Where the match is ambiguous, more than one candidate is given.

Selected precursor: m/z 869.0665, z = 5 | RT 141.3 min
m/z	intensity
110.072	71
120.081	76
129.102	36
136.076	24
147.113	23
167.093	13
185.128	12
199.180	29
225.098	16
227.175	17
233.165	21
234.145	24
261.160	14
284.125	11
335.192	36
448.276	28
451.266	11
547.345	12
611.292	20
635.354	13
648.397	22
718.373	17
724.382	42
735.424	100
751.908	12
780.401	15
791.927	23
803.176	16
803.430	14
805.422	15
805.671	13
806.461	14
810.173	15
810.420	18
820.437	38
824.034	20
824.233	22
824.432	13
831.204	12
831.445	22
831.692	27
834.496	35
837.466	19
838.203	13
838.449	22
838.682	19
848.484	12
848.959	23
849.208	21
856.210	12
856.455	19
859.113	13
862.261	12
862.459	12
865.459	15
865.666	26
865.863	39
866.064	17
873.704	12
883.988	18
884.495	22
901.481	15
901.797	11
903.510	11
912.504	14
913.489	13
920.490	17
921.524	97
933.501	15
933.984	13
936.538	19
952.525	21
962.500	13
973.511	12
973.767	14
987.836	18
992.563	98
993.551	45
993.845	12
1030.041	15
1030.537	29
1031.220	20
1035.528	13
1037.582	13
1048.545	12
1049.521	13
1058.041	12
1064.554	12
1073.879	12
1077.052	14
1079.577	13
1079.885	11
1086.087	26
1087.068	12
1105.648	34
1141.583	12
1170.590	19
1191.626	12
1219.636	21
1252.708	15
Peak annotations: 147.113 (y1), 234.145 (y2), 335.192 (y3), 448.276 (y4), 547.345 (y5), 648.397 (y6), 735.424 (y7), 834.496 (y8), 921.524 (y9), 992.563 (y10), 1105.648 (y11), 1252.708 (y12), 848.484 (y16(2+)), 883.988 (y17(2+)), 952.525 (y18(2+)), 635.354 (y18(3+)), 901.481 (y26(3+)), 1064.554 (y30(3+)), 227.175 (b2), 451.266 (b4), 611.292 (b5), 724.382 (b6), 837.466 (b7), 936.538 (b8), 1037.582 (b9), 751.908 (b13(2+)), 820.437 (b14(2+)), 1035.528 (b18(2+)), 780.401 (b21(3+)), 1219.636 (b22(2+)), 859.113 (b23(3+)), 987.836 (b27(3+)), 1030.537 (b28(3+)), 129.102 (y1-18), 903.510 (y9-18), 993.551 (y19-17(2+)), 1077.052 (b19-18(2+)), 199.180 (a2), 865.459 (precursor-18(5+)), 865.666 (precursor-17(5+)), 1086.087 (precursor(4+)), 185.128 (internal LA), 225.098 (internal SH), 233.165 (internal FL-28), 261.160 (internal FL), 284.125 (internal PAD), 110.072 (imm(H)), 120.081 (imm(F)), 865.863 (precursor-17(5+) isotope), 866.064 (precursor-17(5+) 2nd isotope), 884.495 (y17(2+) isotope)
Candidate: LLSHC(cam)LLVTLASH(cam)HPADFTPAVHASLDKFLASVSTVLTSK (prob. 0.25); LLSHC(cam)LLVTLASH(cam)HPADFTPAVHASLDKFIASVSTVLTSK (prob. 0.25); LLSHC(cam)LLVTLASHH(cam)PADFTPAVHASLDKFLASVSTVLTSK (prob. 0.10); LLSHC(cam)LLVTLASHHPAD(cam)FTPAVHASLDKFLASVSTVLTSK (prob. 0.05); another sequence or form (prob. 0.35)
Observed mass: 4340.296 Da

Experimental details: Sample origin: Mus musculus. Sample conditions: genotype: wild type; material: lung; extract: integral membrane fraction (carbonate-extracted); time: adult. Digestion protease: trypsin.